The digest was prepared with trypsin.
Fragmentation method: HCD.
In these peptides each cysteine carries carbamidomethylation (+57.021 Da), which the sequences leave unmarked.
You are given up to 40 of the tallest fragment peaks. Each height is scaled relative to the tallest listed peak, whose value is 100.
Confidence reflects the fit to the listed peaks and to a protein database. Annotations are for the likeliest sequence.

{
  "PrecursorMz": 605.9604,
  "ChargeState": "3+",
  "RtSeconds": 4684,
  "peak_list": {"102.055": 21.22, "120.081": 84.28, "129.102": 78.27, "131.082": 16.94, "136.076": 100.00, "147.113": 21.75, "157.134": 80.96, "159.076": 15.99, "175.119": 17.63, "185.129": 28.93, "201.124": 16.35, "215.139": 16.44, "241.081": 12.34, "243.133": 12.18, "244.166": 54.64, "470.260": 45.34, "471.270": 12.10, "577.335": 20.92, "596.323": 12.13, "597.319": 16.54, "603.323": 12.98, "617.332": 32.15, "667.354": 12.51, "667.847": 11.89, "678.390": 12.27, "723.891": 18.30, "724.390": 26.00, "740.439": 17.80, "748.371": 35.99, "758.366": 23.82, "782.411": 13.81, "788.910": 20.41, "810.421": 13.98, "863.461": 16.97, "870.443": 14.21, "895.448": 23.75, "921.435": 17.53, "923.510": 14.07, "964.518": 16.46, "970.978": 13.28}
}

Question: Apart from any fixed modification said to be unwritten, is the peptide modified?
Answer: No, nothing to report.

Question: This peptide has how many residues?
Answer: 15 residues in total.

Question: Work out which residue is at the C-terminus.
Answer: Lysine, symbol K.

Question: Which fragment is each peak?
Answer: y1 = 147.11 | y2 = 244.17 | y4 = 470.26 | y5 = 617.33 | y6 = 748.37 | y7 = 895.45 | b2 = 159.08 | b7 = 758.37 | b8 = 921.44 | y1-H2O = 129.10 | a2 = 131.08 | imm E = 102.06 | imm F = 120.08 | imm Y = 136.08

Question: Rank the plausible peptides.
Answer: SAVKNEEYFMFPEPK [99%]

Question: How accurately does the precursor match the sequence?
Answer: The calculated m/z equals 605.9589; accordingly, the error equals +2.4 ppm.

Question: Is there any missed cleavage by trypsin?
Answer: 1 (after K4).

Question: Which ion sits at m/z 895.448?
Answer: m/z 895.448 is assigned as y7, that is, the last 7 residues (FMFPEPK), charge 1+.